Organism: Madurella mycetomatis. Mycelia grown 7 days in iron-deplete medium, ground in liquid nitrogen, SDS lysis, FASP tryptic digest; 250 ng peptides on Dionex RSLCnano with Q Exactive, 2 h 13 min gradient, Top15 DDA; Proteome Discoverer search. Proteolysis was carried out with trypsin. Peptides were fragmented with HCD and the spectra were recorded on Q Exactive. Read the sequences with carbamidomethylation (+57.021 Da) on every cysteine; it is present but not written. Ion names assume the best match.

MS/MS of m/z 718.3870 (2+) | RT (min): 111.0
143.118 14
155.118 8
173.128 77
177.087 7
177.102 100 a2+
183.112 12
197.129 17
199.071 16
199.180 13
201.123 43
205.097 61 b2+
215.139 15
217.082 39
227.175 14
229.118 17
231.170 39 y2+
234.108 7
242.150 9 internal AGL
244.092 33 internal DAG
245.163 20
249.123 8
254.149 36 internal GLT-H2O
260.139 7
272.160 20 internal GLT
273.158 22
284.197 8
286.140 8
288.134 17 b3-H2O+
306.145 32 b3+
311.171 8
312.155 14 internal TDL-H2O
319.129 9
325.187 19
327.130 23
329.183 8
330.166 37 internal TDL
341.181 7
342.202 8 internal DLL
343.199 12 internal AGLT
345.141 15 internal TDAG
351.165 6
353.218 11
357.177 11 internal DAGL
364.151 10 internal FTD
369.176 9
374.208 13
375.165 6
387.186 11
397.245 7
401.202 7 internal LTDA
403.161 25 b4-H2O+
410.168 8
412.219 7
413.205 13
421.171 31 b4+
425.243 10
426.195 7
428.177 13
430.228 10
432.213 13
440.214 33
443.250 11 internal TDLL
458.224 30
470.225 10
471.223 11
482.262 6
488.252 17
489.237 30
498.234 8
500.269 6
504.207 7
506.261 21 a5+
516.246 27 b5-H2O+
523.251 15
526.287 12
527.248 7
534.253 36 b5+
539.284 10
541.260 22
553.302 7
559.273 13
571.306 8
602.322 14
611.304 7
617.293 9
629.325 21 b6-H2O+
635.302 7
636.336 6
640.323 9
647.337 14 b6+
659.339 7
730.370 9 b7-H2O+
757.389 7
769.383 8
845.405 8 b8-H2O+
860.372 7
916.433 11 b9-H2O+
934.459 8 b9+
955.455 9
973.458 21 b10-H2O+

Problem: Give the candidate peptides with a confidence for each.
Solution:
  GFTDLLTDAGLTVL	near certain